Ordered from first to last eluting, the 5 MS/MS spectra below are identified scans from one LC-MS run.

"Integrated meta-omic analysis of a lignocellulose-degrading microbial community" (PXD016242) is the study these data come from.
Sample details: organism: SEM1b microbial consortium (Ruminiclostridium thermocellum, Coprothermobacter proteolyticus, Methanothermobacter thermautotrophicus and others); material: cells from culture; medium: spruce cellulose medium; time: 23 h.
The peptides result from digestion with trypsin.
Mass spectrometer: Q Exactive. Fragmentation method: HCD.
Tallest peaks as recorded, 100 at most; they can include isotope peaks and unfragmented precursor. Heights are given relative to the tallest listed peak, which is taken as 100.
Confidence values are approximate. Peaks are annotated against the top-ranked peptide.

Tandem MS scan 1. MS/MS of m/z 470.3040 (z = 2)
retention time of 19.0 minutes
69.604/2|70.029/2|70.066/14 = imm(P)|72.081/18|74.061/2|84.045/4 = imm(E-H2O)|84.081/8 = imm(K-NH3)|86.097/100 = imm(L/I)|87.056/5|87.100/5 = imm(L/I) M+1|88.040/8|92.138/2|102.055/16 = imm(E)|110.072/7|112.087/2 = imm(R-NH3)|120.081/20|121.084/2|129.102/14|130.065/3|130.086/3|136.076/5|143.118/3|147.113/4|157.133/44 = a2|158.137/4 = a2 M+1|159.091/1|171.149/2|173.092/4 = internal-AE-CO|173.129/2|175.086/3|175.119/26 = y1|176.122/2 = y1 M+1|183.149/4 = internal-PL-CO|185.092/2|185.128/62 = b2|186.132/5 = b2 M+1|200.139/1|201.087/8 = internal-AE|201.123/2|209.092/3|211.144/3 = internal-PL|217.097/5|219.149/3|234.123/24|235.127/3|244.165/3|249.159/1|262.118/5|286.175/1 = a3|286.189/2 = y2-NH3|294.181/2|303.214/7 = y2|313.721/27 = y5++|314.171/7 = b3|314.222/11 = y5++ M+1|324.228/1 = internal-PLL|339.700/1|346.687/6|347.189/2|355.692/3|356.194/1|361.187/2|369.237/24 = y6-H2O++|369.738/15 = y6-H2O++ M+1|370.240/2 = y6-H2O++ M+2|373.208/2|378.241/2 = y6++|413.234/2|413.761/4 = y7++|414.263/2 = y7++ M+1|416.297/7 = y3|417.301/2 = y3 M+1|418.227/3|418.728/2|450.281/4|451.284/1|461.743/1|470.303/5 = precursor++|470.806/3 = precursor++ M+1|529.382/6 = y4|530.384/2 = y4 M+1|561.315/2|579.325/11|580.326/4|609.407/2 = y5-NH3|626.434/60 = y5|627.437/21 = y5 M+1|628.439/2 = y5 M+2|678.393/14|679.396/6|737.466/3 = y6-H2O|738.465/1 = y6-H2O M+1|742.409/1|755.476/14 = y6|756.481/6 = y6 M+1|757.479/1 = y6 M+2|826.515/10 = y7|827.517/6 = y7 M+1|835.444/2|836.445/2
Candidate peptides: {"LAEPLLKR": "99%"}
Modifications: none; Precursor error: +2.3 ppm; Explained intensity: 71%; Cleavages seen: 7 of 7

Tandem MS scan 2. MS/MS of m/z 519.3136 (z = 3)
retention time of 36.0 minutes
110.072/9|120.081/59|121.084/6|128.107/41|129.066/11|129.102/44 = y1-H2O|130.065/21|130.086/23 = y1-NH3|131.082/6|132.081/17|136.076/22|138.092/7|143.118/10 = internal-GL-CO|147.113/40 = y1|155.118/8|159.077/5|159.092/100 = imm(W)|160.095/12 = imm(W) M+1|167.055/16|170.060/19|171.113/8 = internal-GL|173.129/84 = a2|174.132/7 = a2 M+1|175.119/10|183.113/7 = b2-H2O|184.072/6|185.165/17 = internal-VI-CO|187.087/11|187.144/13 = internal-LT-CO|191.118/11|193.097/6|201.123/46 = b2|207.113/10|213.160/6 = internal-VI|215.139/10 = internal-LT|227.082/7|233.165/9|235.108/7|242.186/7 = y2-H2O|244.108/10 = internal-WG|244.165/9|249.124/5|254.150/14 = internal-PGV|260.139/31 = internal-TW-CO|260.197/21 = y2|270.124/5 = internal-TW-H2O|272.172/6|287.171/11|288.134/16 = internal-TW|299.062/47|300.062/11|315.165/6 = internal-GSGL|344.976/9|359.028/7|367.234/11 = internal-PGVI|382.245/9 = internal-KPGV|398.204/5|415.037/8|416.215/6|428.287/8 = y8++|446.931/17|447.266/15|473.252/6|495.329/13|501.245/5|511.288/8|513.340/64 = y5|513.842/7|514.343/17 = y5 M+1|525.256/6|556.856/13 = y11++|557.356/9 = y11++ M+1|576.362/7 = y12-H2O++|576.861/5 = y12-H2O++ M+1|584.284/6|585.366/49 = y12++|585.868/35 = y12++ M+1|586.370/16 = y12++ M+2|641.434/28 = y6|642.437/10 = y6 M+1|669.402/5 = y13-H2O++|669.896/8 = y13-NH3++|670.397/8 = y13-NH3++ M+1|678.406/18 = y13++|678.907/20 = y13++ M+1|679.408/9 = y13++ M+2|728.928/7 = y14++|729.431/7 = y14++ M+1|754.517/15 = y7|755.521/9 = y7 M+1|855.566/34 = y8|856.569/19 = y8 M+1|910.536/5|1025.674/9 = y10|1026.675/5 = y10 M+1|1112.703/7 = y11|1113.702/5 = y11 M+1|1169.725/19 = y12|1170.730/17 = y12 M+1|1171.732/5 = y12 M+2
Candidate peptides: {"VTWGSGLTIKPGVIK": "99%"}
Modifications: none; Precursor error: +3.6 ppm; Explained intensity: 66%; Cleavages seen: 11 of 14

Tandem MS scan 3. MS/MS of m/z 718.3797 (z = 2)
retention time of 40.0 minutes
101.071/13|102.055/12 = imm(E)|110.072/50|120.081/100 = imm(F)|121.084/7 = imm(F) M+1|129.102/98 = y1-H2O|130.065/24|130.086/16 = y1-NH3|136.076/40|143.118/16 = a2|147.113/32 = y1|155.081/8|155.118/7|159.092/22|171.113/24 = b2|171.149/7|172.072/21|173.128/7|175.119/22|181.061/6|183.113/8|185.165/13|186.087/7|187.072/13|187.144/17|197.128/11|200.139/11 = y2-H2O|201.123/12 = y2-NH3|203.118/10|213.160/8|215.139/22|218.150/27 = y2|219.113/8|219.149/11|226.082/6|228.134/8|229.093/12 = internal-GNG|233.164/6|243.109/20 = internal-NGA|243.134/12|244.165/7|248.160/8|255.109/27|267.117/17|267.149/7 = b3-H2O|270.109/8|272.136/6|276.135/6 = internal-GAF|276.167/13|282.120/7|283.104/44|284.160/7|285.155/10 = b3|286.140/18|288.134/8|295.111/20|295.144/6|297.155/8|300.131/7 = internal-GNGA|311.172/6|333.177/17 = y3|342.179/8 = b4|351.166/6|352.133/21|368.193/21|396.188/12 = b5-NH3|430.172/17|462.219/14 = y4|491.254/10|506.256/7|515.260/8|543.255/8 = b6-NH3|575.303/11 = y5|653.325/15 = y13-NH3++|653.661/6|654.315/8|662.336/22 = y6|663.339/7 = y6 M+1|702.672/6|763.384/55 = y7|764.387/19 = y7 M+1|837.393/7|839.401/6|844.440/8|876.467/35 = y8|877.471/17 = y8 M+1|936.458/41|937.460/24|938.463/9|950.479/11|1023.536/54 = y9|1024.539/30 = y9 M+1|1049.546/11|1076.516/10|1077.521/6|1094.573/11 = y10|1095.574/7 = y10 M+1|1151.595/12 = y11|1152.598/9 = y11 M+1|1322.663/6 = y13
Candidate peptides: {"LGNGAFITSLEDAK": "99%"}
Modifications: none; Precursor error: +6.5 ppm; Explained intensity: 49%; Cleavages seen: 13 of 13
Further peaks fit a co-eluting peptide: M(+15.99)FGM(+15.99)PWFTETR, charge 2, m/z 717.81; its peaks: y1 175.119; y2 276.167; b2 295.111; b3 352.133; y4 506.256; y6 839.401; y7 936.458

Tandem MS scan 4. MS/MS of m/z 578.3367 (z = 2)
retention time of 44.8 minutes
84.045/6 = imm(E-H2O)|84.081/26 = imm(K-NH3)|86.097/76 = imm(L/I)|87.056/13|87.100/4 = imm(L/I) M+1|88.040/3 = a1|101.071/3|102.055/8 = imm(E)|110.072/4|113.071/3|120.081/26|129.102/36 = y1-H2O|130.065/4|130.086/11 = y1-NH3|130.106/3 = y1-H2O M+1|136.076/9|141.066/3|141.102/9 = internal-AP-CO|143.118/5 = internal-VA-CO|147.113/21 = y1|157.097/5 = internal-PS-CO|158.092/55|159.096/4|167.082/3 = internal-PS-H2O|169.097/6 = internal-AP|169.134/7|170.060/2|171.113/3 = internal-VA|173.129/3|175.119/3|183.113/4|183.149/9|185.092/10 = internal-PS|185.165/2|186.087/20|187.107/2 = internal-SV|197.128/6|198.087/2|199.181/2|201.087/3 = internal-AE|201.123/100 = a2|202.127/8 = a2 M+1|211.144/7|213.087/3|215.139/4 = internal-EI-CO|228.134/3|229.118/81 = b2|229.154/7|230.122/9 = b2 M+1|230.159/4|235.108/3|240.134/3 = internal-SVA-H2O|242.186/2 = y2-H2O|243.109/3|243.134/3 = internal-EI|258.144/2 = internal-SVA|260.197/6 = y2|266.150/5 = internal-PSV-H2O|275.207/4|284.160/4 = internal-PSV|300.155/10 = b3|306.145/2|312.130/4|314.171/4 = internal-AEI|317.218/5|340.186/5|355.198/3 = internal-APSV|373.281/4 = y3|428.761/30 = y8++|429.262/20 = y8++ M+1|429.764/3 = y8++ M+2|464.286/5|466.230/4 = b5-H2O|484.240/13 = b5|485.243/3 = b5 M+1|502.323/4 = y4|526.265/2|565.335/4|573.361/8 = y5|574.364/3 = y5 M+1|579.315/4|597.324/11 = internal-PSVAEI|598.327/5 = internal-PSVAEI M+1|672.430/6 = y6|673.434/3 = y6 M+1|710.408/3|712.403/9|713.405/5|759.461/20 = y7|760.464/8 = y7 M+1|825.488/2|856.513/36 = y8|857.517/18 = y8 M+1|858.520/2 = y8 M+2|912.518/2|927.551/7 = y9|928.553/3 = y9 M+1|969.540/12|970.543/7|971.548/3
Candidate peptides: {"DLAPSVAEIIK": "99%"}
Modifications: none; Precursor error: +3.6 ppm; Explained intensity: 70%; Cleavages seen: 9 of 10

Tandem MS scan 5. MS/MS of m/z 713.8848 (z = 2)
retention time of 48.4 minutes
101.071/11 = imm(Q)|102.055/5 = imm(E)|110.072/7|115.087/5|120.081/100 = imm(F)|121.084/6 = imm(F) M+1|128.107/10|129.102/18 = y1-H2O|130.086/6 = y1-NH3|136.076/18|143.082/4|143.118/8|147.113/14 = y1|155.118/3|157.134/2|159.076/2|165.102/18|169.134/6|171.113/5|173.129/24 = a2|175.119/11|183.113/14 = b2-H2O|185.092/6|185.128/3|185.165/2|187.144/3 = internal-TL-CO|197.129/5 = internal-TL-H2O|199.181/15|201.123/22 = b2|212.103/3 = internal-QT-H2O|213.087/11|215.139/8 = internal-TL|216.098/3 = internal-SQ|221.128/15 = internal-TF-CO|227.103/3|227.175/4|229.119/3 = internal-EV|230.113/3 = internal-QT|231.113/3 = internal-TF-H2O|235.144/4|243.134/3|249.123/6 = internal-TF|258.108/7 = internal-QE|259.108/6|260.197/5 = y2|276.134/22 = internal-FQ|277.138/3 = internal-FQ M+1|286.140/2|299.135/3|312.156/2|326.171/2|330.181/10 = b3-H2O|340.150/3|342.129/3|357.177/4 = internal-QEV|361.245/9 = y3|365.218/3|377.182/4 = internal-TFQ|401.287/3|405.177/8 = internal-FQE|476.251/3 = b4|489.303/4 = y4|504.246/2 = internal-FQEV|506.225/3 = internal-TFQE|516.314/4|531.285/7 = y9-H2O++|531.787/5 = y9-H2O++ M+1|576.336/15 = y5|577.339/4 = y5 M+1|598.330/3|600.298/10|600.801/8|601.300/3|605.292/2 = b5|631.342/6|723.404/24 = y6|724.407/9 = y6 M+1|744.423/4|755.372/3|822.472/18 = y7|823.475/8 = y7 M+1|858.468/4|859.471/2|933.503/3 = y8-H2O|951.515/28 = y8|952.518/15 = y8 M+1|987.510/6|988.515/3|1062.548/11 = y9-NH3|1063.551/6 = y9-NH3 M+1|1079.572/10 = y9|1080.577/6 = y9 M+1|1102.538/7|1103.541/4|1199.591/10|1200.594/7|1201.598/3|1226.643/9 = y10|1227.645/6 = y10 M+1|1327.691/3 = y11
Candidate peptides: {"VTFQEVFSQTLK": "99%"}
Modifications: none; Precursor error: +3.3 ppm; Explained intensity: 67%; Cleavages seen: 11 of 11